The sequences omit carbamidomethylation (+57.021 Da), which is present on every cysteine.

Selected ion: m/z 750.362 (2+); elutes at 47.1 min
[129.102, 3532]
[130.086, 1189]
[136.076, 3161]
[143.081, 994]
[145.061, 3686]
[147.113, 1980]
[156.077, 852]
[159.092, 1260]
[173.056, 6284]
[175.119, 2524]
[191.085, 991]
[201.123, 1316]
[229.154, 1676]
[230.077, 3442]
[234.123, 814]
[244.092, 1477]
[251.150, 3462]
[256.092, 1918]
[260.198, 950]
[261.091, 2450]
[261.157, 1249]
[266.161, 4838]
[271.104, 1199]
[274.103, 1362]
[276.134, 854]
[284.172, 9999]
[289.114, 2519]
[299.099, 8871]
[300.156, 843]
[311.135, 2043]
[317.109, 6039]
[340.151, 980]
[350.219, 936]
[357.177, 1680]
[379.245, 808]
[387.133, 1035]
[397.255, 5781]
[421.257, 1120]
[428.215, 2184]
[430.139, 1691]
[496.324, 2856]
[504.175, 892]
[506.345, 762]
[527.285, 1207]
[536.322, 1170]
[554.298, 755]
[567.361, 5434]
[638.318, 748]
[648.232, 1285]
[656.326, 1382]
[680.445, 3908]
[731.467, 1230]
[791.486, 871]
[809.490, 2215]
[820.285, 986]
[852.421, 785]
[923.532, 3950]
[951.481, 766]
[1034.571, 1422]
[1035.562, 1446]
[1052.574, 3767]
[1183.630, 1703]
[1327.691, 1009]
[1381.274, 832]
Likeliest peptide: [+43.0058]-EGSMENEIAVLHK
Confidence in the match: firm, 99%
Not ruled out: nothing close
Molecular formula: C62H102N18O23S; Calculated monoisotopic mass: 1498.7086 Da; Source protein: Calcium/calmodulin-dependent protein kinase type 1 (CAMK1, Q14012); Protein positions: 60-72; Residues the ladder does not order: none
Annotated peaks: 129.102 y1-H2O | 130.086 y1-NH3 | 145.061 a1 | 147.113 y1 | 173.056 b1 | 230.077 b2 | 244.092 int. EN | 251.150 int. LH | 261.091 int. ME | 266.161 y2-H2O | 284.172 y2 | 289.114 a3 | 299.099 b3-H2O | 317.109 b3 | 350.219 int. VLH | 357.177 int. NEI | 379.245 y3-H2O | 397.255 y3 | 421.257 int. AVLH | 428.215 int. NEIA | 430.139 b4-H2O | 496.324 y4 | 504.175 int. MENE | 567.361 y5 | 680.445 y6 | 809.490 y7 | 820.285 b7 | 923.532 y8 | 1034.571 y9-H2O | 1052.574 y9

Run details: Material from Homo sapiens was analysed. Sample conditions: clinical group: histologically normal; time: adult; material: monocytes; extract: basic reversed-phase peptide fractionation; method: basic reversed-phase fractionation, LTQ Orbitrap Elite; fraction: 23. Protease: trypsin. For these spectra the fragmentation method was HCD.